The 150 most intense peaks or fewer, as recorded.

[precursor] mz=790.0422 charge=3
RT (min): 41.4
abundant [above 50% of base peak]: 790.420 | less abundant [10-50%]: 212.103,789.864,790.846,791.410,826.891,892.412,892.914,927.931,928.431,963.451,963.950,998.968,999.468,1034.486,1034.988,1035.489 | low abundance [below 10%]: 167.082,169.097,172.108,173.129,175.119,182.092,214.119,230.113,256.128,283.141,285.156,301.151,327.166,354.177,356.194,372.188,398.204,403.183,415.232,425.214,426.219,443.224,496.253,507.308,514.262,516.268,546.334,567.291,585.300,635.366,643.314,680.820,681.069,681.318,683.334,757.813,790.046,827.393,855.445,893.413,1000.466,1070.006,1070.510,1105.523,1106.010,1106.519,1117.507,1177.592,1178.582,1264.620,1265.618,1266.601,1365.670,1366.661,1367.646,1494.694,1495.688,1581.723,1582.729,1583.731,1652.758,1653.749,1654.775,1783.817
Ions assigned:
- b(3)-H2O, 212.103
- internal AAA, 214.119
- b(3), 230.113
- b(4)-H2O, 283.141
- internal AAAA, 285.156
- b(4), 301.151
- b(5)-H2O, 354.177
- b(5), 372.188
- a(6), 415.232
- b(6)-H2O, 425.214
- b(6)-H2O M+1, 426.219
- b(6), 443.224
- b(7)-H2O, 496.253
- y(4), 507.308
- b(7), 514.262
- b(8)-H2O, 567.291
- b(8), 585.300
- y(5), 635.366
- y(12)++, 683.334
- precursor+++, 790.046
- y(15)++, 826.891
- y(15)++ M+1, 827.393
- y(7), 855.445
- y(16)++, 892.412
- y(16)++ M+1, 892.914
- y(16)++ M+2, 893.413
- y(17)++, 927.931
- y(17)++ M+1, 928.431
- y(18)++, 963.451
- y(18)++ M+1, 963.950
- y(19)++, 998.968
- y(19)++ M+1, 999.468
- y(20)++, 1034.486
- y(20)++ M+1, 1034.988
- y(20)++ M+2, 1035.489
- y(21)++, 1070.006
- y(21)++ M+1, 1070.510
- y(22)++, 1105.523
- y(10), 1177.592
- y(11), 1264.620
- y(11) M+1, 1265.618
- y(12), 1365.670
- y(13), 1494.694
- y(13) M+1, 1495.688
- y(14), 1581.723
- y(14) M+1, 1582.729
- y(14) M+2, 1583.731
- y(15), 1652.758
- y(15) M+1, 1653.749
- y(16), 1783.817
Leading candidate: GTAAAAAAMASETSGHQGYQGFRK [99%]
Modified residues: none; Calculated monoisotopic mass: 2367.1026 Da; Matched intensity: 62%; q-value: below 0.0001; Protein's organism: Mus musculus; Neutral mass: 2367.105 Da; Residues whose order the peaks leave open: G1-T2, G15-Q17, G18-Y19, G21-K24

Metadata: Species of origin: Mus musculus. Conditions of this sample: material: nuclear extract; extract: GFP-trap immunoprecipitate. The peptides come from proteins digested with trypsin. MS2 spectra: HCD, acquired on Q Exactive HF-X.